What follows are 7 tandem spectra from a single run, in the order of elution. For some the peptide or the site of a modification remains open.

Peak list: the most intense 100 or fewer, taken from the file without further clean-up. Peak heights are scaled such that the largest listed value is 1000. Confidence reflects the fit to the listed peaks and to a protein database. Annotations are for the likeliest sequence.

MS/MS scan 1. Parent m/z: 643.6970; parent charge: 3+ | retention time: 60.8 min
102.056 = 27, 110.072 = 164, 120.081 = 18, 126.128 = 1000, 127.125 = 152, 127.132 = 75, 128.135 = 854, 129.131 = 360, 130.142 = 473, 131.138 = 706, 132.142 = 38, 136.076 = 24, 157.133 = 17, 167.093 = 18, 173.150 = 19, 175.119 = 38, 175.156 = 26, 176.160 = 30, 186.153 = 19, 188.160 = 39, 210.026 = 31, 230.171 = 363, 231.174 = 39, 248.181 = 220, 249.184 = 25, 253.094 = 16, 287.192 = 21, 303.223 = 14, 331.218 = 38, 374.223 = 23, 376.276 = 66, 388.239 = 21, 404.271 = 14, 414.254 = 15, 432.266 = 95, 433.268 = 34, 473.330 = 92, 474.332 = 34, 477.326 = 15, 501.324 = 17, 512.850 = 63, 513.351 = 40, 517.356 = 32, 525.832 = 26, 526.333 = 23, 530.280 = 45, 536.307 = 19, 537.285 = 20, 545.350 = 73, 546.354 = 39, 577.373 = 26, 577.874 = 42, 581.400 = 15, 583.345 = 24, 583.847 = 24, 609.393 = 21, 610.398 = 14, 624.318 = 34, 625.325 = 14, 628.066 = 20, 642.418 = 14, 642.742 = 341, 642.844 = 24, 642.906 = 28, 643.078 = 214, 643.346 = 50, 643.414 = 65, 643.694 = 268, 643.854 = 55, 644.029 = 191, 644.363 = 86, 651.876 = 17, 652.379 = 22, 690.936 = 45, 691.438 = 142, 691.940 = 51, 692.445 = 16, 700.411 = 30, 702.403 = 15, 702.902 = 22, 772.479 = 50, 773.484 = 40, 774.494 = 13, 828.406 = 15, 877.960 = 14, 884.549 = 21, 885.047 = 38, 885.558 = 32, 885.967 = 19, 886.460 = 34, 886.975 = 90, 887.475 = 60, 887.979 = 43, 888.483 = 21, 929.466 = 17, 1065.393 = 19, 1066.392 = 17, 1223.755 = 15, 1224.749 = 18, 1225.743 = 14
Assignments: y1 +K[TMT6plex] = 376.276; y2 +C[Carbamidomethyl] = 536.307; y4 +YE = 828.406; y5 +T = 929.466; y7++ +K[TMT6plex]I = 700.411; b1 +[TMT6plex]-G = 287.192; b3 +QD = 530.280; prec+++ = 643.694; Imm-E = 102.056; Imm-Y = 136.076; intact tag = 230.171; tag reporter = 126.128; tag reporter = 127.125; tag reporter = 127.132; tag reporter = 128.135; tag reporter = 129.131; tag reporter = 130.142; tag reporter = 131.138; tag reporter isotope = 132.142; intact tag isotope = 231.174; prec+++ isotope = 644.029; prec+++ 2nd isotope = 644.363
Matches: {"[TMT6plex]-GQDK[TMT6plex]ITYEC[Carbamidomethyl]K[TMT6plex]": "high, 90%"}

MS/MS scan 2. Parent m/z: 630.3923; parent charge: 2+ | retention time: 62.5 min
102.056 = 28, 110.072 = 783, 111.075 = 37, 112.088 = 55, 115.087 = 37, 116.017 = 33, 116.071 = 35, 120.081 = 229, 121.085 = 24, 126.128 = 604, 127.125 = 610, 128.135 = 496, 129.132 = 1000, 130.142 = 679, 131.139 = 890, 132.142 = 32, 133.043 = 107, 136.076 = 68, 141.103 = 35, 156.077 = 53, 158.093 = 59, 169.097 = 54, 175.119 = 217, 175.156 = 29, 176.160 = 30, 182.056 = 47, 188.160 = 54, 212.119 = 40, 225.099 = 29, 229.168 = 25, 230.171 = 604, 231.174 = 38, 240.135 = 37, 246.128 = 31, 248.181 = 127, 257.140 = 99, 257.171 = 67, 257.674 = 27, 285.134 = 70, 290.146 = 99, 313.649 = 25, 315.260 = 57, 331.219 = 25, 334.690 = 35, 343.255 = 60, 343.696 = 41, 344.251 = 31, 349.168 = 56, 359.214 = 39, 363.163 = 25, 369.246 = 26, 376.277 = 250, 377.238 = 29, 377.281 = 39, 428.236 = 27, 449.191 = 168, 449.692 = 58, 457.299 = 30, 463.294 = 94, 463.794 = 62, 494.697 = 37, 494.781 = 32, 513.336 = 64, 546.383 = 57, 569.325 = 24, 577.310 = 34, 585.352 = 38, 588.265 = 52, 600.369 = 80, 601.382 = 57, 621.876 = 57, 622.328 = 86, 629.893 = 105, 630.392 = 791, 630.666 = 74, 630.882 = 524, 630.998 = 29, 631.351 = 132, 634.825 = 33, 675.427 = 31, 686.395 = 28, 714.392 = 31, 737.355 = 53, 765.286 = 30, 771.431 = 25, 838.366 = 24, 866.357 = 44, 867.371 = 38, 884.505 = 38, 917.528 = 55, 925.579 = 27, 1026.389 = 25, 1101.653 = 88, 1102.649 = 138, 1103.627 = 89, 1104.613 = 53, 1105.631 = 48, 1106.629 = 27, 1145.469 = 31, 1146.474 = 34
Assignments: y1 +K[TMT6plex] = 376.277; y3 +GL = 546.383; y4 +E = 675.427; y6 +NQ = 917.528; b1 +[TMT6plex]-I = 343.255; b2 +N = 457.299; b3 +Q = 585.352; b6 +EGL = 884.505; a1 = 315.260; prec-NH3++ = 621.876; prec++ = 630.392; Imm-E = 102.056; intact tag = 230.171; tag reporter = 126.128; tag reporter = 127.125; tag reporter = 128.135; tag reporter = 129.132; tag reporter = 130.142; tag reporter = 131.139; tag reporter isotope = 132.142; intact tag isotope = 231.174; y1 isotope = 377.281
Matches: {"[TMT6plex]-INQEGLK[TMT6plex]": "high, 90%"}

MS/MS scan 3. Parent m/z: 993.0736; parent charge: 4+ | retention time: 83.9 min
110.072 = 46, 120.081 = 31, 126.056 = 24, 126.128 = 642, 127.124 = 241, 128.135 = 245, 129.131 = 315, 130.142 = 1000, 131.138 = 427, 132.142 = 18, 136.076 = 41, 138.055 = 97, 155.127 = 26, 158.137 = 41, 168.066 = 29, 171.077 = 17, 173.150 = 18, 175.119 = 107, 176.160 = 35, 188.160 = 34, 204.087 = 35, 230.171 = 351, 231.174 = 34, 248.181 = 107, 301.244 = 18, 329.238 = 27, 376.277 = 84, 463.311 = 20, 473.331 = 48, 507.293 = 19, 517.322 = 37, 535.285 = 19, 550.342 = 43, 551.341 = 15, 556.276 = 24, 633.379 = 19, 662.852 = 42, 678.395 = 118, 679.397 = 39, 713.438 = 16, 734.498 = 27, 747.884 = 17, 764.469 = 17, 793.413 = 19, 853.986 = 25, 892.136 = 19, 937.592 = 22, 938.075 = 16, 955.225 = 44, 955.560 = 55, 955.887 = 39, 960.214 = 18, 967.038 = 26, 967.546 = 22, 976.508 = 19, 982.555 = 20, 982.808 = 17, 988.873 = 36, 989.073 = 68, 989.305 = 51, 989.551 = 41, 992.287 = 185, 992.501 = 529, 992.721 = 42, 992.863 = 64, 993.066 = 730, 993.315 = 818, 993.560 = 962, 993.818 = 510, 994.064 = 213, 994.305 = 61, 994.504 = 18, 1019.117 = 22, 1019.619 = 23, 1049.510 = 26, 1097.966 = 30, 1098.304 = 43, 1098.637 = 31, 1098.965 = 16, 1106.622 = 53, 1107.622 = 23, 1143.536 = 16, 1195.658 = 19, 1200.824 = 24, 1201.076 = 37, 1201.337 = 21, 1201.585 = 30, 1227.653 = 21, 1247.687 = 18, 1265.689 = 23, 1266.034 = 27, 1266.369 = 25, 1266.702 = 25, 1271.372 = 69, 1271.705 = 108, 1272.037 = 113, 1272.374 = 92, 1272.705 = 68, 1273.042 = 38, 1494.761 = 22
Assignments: y1 +R = 175.119; y6 = 678.395; y7 +D = 793.413; y10 +TVI = 1106.622; y13++ +K[TMT6plex]QD = 853.986; y15++ +PE = 967.038; b2 +[TMT6plex]-FK[TMT6plex] = 734.498; b10++ = 937.592; b11++ +Y = 1019.117; b16+++ = 955.225; b20+++ = 1097.966; y4-NH3 = 517.322; Imm-F = 120.081; Imm-Y = 136.076; intact tag = 230.171; tag reporter = 126.128; tag reporter = 127.124; tag reporter = 128.135; tag reporter = 129.131; tag reporter = 130.142; tag reporter = 131.138; tag reporter isotope = 132.142; intact tag isotope = 231.174; y6 isotope = 679.397; b16+++ isotope = 955.560; b16+++ 2nd isotope = 955.887; y15++ isotope = 967.546; b11++ isotope = 1019.619; b20+++ isotope = 1098.304; b20+++ 2nd isotope = 1098.637; b20+++ 3rd isotope = 1098.965; y10 isotope = 1107.622
Matches: {"[TMT6plex]-FK[TMT6plex]PTLSQQQK[TMT6plex]YPEK[TMT6plex]QDTVIDGSFIVR": "low, 45%", "[TMT6plex]-FK[TMT6plex]PTLSQQQK[TMT6plex]YPEK[TMT6plex]QDTVLDGSFIVR": "low, 45%"}

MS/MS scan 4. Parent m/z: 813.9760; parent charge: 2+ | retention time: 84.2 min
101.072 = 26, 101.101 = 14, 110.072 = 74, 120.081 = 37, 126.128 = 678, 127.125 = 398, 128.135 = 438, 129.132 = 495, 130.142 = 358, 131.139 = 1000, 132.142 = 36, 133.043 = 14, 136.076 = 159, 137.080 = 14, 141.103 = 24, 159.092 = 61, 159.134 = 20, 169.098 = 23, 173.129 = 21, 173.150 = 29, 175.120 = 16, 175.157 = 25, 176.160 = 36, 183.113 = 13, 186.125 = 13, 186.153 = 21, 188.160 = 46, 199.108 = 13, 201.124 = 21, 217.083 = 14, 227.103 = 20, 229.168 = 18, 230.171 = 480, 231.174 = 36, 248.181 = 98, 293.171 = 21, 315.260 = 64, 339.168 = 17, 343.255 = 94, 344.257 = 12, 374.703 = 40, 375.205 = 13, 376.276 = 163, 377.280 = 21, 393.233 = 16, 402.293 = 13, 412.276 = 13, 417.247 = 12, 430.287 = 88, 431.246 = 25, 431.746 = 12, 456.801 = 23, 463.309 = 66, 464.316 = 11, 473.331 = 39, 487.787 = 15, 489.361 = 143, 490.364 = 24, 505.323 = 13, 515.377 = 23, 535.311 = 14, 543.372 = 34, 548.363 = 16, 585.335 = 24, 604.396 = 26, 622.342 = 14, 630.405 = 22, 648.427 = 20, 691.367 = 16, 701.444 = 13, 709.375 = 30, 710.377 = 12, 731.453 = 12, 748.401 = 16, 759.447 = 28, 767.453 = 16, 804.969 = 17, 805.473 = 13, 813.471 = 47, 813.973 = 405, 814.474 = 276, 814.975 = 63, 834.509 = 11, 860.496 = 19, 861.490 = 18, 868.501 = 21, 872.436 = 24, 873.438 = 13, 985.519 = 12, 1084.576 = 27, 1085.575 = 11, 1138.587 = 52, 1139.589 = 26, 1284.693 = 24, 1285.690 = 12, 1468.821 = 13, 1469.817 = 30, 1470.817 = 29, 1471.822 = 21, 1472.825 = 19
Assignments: y1 +K[TMT6plex] = 376.276; y2 +L = 489.361; y4 +YD = 767.453; y5 +T = 868.501; y7 +SE = 1084.576; y9 +SI = 1284.693; b1 +[TMT6plex]-L = 343.255; b2 +S = 430.287; b3 +I = 543.372; b4 +S = 630.405; b5 +E = 759.447; b6 +T = 860.496; b8 +YD = 1138.587; b2-H2O = 412.276; a1 = 315.260; a2 = 402.293; a3 = 515.377; a5 = 731.453; prec-H2O++ = 804.969; prec++ = 813.973; Imm-Y = 136.076; intact tag = 230.171; tag reporter = 126.128; tag reporter = 127.125; tag reporter = 128.135; tag reporter = 129.132; tag reporter = 130.142; tag reporter = 131.139; tag reporter isotope = 132.142; Imm-Y isotope = 137.080; intact tag isotope = 231.174; b1 isotope = 344.257; y1 isotope = 377.280; y2 isotope = 490.364; prec-H2O++ isotope = 805.473; prec++ isotope = 814.474; prec++ 2nd isotope = 814.975; y7 isotope = 1085.575; b8 isotope = 1139.589; y9 isotope = 1285.690
Matches: {"[TMT6plex]-LSISETYDLK[TMT6plex]": "very high, 99%"}

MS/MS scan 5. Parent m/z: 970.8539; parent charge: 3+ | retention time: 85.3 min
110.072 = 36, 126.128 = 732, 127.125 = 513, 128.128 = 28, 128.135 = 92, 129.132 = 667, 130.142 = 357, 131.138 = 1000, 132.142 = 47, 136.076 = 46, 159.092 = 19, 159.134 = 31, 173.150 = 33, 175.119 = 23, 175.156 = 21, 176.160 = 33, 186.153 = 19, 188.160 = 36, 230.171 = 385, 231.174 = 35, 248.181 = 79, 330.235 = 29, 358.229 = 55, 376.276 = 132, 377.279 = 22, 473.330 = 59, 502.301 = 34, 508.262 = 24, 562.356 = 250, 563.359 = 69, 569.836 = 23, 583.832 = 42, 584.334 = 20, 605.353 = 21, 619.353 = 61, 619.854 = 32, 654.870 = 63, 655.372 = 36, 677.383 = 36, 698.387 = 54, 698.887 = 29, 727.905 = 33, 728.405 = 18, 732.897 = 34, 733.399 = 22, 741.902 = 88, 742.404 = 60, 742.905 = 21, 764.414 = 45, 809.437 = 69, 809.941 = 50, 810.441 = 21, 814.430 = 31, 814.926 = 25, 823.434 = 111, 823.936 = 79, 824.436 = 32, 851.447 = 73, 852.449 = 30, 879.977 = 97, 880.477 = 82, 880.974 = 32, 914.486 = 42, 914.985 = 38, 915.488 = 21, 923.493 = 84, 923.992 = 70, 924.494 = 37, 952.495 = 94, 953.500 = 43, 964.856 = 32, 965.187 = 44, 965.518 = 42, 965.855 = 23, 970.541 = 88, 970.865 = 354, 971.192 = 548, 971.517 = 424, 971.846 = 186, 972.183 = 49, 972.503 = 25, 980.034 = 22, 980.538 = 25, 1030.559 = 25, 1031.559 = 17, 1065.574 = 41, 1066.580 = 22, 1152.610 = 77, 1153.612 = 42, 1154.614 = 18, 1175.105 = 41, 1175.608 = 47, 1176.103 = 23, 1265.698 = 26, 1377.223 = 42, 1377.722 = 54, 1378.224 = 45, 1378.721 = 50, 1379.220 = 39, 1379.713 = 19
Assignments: y1 +K[TMT6plex] = 376.276; y2 +W = 562.356; y3 +D = 677.383; y4 +S = 764.414; y5 +S = 851.447; y6 +T = 952.495; y7 +L = 1065.574; y8 +S = 1152.610; y9 +L = 1265.698; b1 +[TMT6plex]-Q = 358.229; b5++ = 502.301; b6++ +Y = 583.832; b7++ +A = 619.353; b8++ +A = 654.870; b9++ +S = 698.387; b10++ +S = 741.902; b11++ +Y = 823.434; b12++ +L = 879.977; b13++ +S = 923.493; b14++ +L = 980.034; b15++ +T = 1030.559; b18++ +SSD = 1175.105; b10-H2O++ = 732.897; b11-H2O++ = 814.430; b13-H2O++ = 914.486; a1 = 330.235; prec-H2O+++ = 964.856; Imm-Y = 136.076; Imm-W = 159.092; intact tag = 230.171; tag reporter = 126.128; tag reporter = 127.125; tag reporter = 128.128; tag reporter = 128.135; tag reporter = 129.132; tag reporter = 130.142; tag reporter = 131.138; tag reporter isotope = 132.142; intact tag isotope = 231.174; y1 isotope = 377.279; y2 isotope = 563.359; b6++ isotope = 584.334; b7++ isotope = 619.854; b8++ isotope = 655.372; b9++ isotope = 698.887; b10-H2O++ isotope = 733.399; b10++ isotope = 742.404; b10++ 2nd isotope = 742.905; b11-H2O++ isotope = 814.926; b11++ isotope = 823.936; b11++ 2nd isotope = 824.436; y5 isotope = 852.449; b12++ isotope = 880.477; b12++ 2nd isotope = 880.974; b13-H2O++ isotope = 914.985; b13-H2O++ 2nd isotope = 915.488; b13++ isotope = 923.992; b13++ 2nd isotope = 924.494; y6 isotope = 953.500; prec-H2O+++ isotope = 965.187; prec-H2O+++ 2nd isotope = 965.518; prec-H2O+++ 3rd isotope = 965.855; b14++ isotope = 980.538; y7 isotope = 1066.580; y8 isotope = 1153.612; y8 2nd isotope = 1154.614; b18++ isotope = 1175.608; b18++ 2nd isotope = 1176.103
Matches: {"[TMT6plex]-QSNSK[TMT6plex]YAASSYLSLTSSDWK[TMT6plex]": "very high, 99%"}

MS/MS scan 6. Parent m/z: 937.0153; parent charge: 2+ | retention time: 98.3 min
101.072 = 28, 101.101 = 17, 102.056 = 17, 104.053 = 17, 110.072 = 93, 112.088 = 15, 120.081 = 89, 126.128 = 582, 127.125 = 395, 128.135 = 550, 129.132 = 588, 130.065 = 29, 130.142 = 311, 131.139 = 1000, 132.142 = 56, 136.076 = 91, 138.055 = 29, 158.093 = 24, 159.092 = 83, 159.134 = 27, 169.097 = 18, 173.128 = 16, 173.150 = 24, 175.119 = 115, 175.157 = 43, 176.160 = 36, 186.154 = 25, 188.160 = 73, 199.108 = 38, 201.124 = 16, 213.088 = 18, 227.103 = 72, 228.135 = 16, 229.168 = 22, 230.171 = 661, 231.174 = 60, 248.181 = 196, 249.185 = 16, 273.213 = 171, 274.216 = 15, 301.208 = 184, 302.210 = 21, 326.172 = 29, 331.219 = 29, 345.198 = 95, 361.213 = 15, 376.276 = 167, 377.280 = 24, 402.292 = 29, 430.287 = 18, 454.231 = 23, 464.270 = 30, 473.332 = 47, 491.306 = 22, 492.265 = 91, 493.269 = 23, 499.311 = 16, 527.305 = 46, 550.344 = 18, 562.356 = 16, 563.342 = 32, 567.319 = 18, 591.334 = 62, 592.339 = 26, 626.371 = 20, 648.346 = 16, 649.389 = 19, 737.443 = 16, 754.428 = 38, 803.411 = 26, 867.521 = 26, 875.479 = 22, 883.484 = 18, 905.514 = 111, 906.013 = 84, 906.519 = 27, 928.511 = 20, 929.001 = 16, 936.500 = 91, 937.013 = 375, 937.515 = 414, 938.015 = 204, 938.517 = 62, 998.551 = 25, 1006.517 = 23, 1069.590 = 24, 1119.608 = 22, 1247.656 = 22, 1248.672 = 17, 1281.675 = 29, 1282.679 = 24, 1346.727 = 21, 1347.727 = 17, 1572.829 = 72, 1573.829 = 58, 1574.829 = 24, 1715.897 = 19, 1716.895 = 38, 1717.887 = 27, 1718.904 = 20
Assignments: y1 +R = 175.119; y5 = 648.346; y7 +VQ = 875.479; y8 +M = 1006.517; y9 +L = 1119.608; y10 +Q = 1247.656; y11 +V = 1346.727; y13 +PE = 1572.829; b1 +[TMT6plex]-A = 301.208; b3 +PE = 527.305; b4 +V = 626.371; b5 +Q = 754.428; b6 +L = 867.521; b7 +M = 998.551; y1-NH3 = 158.093; a1 = 273.213; a3 = 499.311; prec-NH3++ = 928.511; prec++ = 937.013; int. PEV = 326.172; int. PEVQ = 454.231; int. PEVQL = 567.319; Imm-Q = 101.072; Imm-E = 102.056; Imm-M = 104.053; Imm-R-NH3 = 112.088; Imm-W = 159.092; intact tag = 230.171; tag reporter = 126.128; tag reporter = 127.125; tag reporter = 128.135; tag reporter = 129.132; tag reporter = 130.142; tag reporter = 131.139; tag reporter isotope = 132.142; intact tag isotope = 231.174; a1 isotope = 274.216; b1 isotope = 302.210; prec++ isotope = 937.515; prec++ 2nd isotope = 938.015; prec++ 3rd isotope = 938.517; y11 isotope = 1347.727; y13 isotope = 1573.829; y13 2nd isotope = 1574.829
Matches: {"[TMT6plex]-APEVQLMVQSSWLR": "very high, 99%"}

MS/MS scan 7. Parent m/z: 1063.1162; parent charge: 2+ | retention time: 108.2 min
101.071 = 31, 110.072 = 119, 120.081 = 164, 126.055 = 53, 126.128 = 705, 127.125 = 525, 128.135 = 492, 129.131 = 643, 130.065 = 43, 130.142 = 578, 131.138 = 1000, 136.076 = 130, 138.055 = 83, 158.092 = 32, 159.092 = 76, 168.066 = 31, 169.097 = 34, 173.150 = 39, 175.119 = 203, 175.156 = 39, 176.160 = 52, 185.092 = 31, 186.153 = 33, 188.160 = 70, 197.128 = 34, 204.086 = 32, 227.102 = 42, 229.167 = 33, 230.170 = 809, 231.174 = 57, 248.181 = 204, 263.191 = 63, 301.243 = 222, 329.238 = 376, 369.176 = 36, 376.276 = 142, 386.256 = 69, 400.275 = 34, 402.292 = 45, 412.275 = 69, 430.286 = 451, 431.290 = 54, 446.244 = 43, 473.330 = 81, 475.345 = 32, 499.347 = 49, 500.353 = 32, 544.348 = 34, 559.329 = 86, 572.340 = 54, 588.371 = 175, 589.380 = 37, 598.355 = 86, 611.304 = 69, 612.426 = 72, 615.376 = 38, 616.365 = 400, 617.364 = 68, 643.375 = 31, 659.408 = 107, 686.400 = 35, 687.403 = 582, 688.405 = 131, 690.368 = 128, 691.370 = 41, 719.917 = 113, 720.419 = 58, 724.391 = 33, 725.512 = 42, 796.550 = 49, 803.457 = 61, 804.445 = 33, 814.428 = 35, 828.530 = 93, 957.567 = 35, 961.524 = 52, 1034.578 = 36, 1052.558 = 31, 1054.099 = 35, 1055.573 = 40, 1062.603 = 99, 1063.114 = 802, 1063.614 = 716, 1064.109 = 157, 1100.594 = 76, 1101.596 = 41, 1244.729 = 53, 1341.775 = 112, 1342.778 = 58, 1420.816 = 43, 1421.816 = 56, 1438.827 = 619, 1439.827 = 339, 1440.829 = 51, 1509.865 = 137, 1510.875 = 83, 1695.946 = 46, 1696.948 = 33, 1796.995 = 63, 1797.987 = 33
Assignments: y1 +R = 175.119; y7 = 828.530; y8 +E = 957.567; y11 +SSI = 1244.729; y12 +P = 1341.775; y13 +P = 1438.827; y13++ = 719.917; y14 +A = 1509.865; y15 +W = 1695.946; y16 +T = 1796.995; b1 +[TMT6plex]-V = 329.238; b2 +T = 430.286; b3 +W = 616.365; b4 +A = 687.403; b8 = 1055.573; y1-NH3 = 158.092; y13-H2O = 1420.816; b2-H2O = 412.275; b3-H2O = 598.355; a1 = 301.243; a2 = 402.292; a3 = 588.371; a4 = 659.408; prec++ = 1063.114; int. AP = 169.097; int. PS = 185.092; int. PPSS = 369.176; int. PPSSIE = 611.304; Imm-W = 159.092; intact tag = 230.170; tag reporter = 126.128; tag reporter = 127.125; tag reporter = 128.135; tag reporter = 129.131; tag reporter = 130.142; tag reporter = 131.138; intact tag isotope = 231.174; b2 isotope = 431.290; b3 isotope = 617.364; b4 isotope = 688.405; y13++ isotope = 720.419; prec++ isotope = 1063.614; prec++ 2nd isotope = 1064.109; y12 isotope = 1342.778; y13-H2O isotope = 1421.816; y13 isotope = 1439.827; y13 2nd isotope = 1440.829; y14 isotope = 1510.875; y15 isotope = 1696.948; y16 isotope = 1797.987
Matches: {"[TMT6plex]-VTWAPPSSIELTNLLVR": "very high, 99%"}

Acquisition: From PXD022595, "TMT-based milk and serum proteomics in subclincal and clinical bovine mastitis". Derived from Bos taurus. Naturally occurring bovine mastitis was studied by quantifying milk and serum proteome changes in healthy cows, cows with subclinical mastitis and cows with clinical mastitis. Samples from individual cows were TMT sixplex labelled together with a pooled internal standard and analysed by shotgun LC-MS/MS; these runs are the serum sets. Sample conditions: material: serum. Enzyme used for proteolysis: trypsin. MS instrument: Q Exactive.